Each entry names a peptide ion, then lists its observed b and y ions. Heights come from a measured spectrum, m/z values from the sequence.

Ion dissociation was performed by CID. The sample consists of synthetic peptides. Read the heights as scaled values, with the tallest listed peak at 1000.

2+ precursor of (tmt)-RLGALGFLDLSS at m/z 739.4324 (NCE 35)
586.85=1000 [b9(2+)],
686.91=190 [b11(2+)],
643.40=140 [b10(2+)],
472.80=40 [b7(2+)],
529.34=40 [b8(2+)],
944.59=30 [b7],
1172.70=30 [b9],
399.26=20 [b6(2+)],
556.38=20 [b3],
627.41=20 [b4],
797.52=20 [b6],
1057.67=20 [b8],
386.27=10 [b1],
681.35=10 [y6]

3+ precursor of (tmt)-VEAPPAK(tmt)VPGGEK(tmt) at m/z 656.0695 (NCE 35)
716.41=1000 [y5],
719.45=790 [y10(2+)],
625.90=700 [b8(2+)],
626.37=590 [b4],
576.36=470 [b7(2+)],
754.96=300 [y11(2+)],
529.32=290 [b3],
458.28=270 [b2],
819.48=250 [y12(2+)],
562.34=120 [y3],
815.48=110 [y6],
329.24=100 [b1],
376.28=90 [y1],
670.92=90 [y9(2+)],
619.36=70 [y4],
586.87=60 [y7(2+)],
795.97=60 [b12(2+)],
622.39=40 [y8(2+)],
794.46=40 [b6],
358.71=30 [y5(2+)],
702.93=30 [b10(2+)],
723.42=30 [b5],
731.45=20 [b11(2+)],
1250.79=20 [b8],
505.32=10 [y2],
674.42=10 [b9(2+)],
1151.72=10 [b7],
1340.83=10 [y9]

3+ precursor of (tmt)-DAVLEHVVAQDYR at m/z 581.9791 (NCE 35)
703.88=1000 [b11(2+)],
447.75=660 [b6(2+)],
338.18=430 [y2],
497.28=420 [b7(2+)],
751.37=310 [y6],
757.43=220 [b5],
546.82=160 [b8(2+)],
652.30=120 [y5],
850.44=100 [y7],
494.25=80 [y8(2+)],
515.30=50 [b3],
646.36=50 [b10(2+)],
785.41=50 [b12(2+)],
628.39=40 [b4],
894.49=30 [b6],
175.12=20 [y1],
345.20=20 [b1],
453.21=20 [y3],
987.50=20 [y8],
416.23=10 [b2],
425.72=10 [y7(2+)],
558.78=10 [y9(2+)],
700.37=10 [y12(2+)],
993.56=10 [b7]